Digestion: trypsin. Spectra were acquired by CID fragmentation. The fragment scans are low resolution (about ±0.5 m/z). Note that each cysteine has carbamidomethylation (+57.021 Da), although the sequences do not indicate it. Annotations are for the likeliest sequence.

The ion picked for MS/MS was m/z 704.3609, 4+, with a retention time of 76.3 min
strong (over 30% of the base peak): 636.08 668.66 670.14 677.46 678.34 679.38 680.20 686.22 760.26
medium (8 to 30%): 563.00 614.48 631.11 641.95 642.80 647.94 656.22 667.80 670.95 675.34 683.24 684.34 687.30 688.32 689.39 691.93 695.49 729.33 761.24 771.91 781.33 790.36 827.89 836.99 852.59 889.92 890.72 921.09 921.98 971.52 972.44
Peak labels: no assignments
Top candidate: unknown